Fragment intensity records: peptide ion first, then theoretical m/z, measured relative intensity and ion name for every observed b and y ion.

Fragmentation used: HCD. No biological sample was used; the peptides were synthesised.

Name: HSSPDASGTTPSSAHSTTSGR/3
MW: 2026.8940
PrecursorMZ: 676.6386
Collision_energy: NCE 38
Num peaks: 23
225.098 75 b2
312.130 17 b3
373.183 21 y7++
420.220 8 y4
452.218 9 y9++
495.734 10 y10++
521.268 22 y5
524.210 10 b5
544.260 37 y11++
594.784 9 y12++
608.300 66 y6
717.334 8 y15++
739.301 9 b8
745.359 49 y7
752.853 7 y16++
816.396 12 y8
840.348 10 b9
858.893 9 y18++
903.428 18 y9
990.460 20 y10
1087.513 100 y11
1188.560 14 y12
1346.630 9 y14

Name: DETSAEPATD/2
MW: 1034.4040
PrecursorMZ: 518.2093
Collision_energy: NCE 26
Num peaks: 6
134.045 11 y1
245.077 100 b2
346.124 24 b3
403.182 61 y4
690.294 15 y7
791.342 15 y8

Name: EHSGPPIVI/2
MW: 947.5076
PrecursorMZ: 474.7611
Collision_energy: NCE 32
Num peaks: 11
132.102 39 y1
231.170 44 y2
254.611 17 b5++
267.109 10 b2
303.138 45 b6++
354.141 10 b3
411.162 17 b4
508.215 38 b5
605.268 13 b6
718.352 100 b7
817.420 20 b8

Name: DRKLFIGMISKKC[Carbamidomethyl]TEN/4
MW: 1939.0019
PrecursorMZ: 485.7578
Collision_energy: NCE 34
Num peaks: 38
133.061 100 y1
200.619 1 b3++
257.161 13 b4++
272.135 7 b2
327.167 2 y8+++
330.695 21 b5++
363.151 1 y3
387.237 18 b6++
387.886 1 b10+++
390.189 4 y6++
400.230 27 b3
415.748 11 b7++
433.705 6 y7++
473.283 3 b12+++
481.268 31 b8++
490.247 11 y8++
513.314 20 b4
523.182 2 y4
526.627 2 b13+++
537.810 6 b9++
555.768 4 y9++
560.309 4 b14+++
581.326 2 b10++
584.278 45 y10++
603.323 7 b15+++
640.820 12 y11++
645.374 4 b11++
651.277 8 y5
660.383 25 b5
709.421 1 b12++
714.355 4 y12++
773.467 5 b6
779.372 4 y6
830.488 4 b7
866.404 8 y7
961.529 7 b8
979.488 3 y8
1167.550 1 y10

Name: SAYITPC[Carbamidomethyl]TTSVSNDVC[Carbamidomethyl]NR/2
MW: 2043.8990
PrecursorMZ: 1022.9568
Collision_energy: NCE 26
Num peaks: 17
322.140 53 b3
435.224 24 b4
449.193 12 y3
536.271 31 b5
548.261 6 y4
755.325 58 y13++
777.331 5 y6
805.849 23 y14++
864.363 25 y7
963.431 9 y8
979.441 4 y17++
1050.463 19 y9
1151.511 6 y10
1252.559 15 y11
1412.589 5 y12
1509.642 100 y13
1610.690 20 y14

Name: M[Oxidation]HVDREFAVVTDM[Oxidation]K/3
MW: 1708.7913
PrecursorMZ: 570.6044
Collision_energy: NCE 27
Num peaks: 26
147.113 14 y1
285.102 29 b2
294.148 99 y2
305.149 3 y5++
384.170 11 b3
392.674 13 b6++
409.175 11 y3
466.208 47 b7++
501.727 100 b8++
510.223 37 y4
551.261 100 b9++
600.795 38 b10++
606.308 6 y10++
609.291 51 y5
651.319 11 b11++
655.298 3 b5
663.822 37 y11++
708.360 26 y6
708.832 73 b12++
713.356 86 y12++
779.397 16 y7
781.885 18 y13++
784.341 5 b6
931.409 5 b7
1002.446 25 b8
1101.515 15 b9

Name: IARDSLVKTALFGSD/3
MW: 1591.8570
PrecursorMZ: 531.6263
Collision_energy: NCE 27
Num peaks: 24
134.045 73 y1
185.128 5 b2
221.077 66 y2
278.098 22 y3
341.230 3 b3
378.224 1 b7++
425.167 11 y4
442.272 3 b8++
456.257 4 b4
492.795 4 b9++
528.314 15 b10++
538.251 3 y5
543.289 6 b5
584.856 48 b11++
656.373 32 b6
658.390 32 b12++
686.901 47 b13++
730.417 21 b14++
740.394 3 y14++
755.441 100 b7
838.430 6 y8
883.536 10 b8
937.499 2 y9
984.584 2 b9

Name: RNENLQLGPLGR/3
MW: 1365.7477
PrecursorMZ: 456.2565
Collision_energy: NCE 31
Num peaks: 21
175.119 6 y1
221.642 17 y4++
232.140 8 y2
250.153 6 y5++
257.622 8 b4++
271.151 6 b2
306.695 1 y6++
314.164 13 b5++
345.224 12 y3
378.193 2 b6++
400.194 16 b3
434.735 2 b7++
442.277 45 y4
499.299 99 y5
514.237 100 b4
612.383 77 y6
627.321 41 b5
740.441 10 y7
755.379 48 b6
868.464 3 b7
925.485 3 b8

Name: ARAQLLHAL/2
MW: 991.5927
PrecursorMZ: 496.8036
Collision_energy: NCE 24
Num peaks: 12
132.102 2 y1
203.139 7 y2
340.198 14 y3
395.738 100 b7++
427.241 1 b4
431.256 81 b8++
453.282 2 y4
540.325 4 b5
653.409 41 b6
765.462 2 y7
790.468 8 b7
861.505 3 b8

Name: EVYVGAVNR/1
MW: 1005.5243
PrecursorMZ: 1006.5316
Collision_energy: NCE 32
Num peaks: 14
175.119 100 y1
229.118 44 b2
289.162 14 y2
388.230 23 y3
392.182 73 b3
459.267 15 y4
491.250 24 b4
516.289 16 y5
548.271 29 b5
615.357 20 y6
619.309 67 b6
718.377 19 b7
778.421 12 y7
877.489 77 y8

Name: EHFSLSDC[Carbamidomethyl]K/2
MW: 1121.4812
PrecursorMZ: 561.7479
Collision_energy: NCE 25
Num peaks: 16
147.113 8 y1
267.109 60 b2
307.143 63 y2
414.177 26 b3
422.170 7 y3
497.227 32 y8++
501.209 3 b4
509.202 23 y4
614.293 3 b5
622.286 14 y5
701.325 2 b6
709.319 51 y6
816.352 19 b7
856.387 100 y7
976.383 4 b8
993.446 1 y8